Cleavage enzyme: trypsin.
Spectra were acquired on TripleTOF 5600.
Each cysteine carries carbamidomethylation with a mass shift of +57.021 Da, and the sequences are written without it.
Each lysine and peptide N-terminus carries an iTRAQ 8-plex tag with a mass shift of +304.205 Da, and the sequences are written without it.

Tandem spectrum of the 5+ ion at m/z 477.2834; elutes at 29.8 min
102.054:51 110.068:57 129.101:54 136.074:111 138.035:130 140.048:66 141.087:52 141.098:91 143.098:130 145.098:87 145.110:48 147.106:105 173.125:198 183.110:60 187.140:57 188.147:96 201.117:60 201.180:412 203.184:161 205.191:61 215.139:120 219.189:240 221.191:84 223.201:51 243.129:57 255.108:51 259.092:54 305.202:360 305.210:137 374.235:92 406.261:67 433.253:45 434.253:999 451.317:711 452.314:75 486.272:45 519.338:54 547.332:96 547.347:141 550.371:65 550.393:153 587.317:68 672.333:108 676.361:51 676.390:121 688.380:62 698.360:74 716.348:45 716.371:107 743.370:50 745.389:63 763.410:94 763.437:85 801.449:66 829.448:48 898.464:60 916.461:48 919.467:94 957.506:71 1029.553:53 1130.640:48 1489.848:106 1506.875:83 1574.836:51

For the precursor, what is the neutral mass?
Neutral mass: 2381.381 Da; formula: (m/z − 1.00728) × 5.

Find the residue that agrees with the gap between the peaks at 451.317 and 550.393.
The gap comes to 99.076. The residue that fits is valine (V), residue mass 99.068.

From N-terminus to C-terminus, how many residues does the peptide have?
15 residues in total.

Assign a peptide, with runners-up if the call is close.
ELESLTLDRETIQVK
Posterior probability: 99%

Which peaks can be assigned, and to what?
451.317 = y1; 550.393 = y2; 1506.875 = y10; 434.253 = b1; 547.332 = b2; 676.390 = b3; 763.410 = b4; 1489.848 = y10-NH3; 745.389 = b4-H2O; 1574.836 = b11-NH3; 406.261 = a1; 519.338 = a2; 102.054 = imm E; 305.210 = tag ion

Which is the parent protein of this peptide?
argininosuccinate synthase (Ahy_B04g071220, A0A444ZK96), residues 373 to 387 (not unique: other genes encoding it, 1).

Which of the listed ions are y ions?
y1, y2 and y10.

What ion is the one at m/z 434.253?
The ion b1 accounts for m/z 434.253: the first residue (E), charge 1+.

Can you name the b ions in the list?
b1, b2, b3 and b4.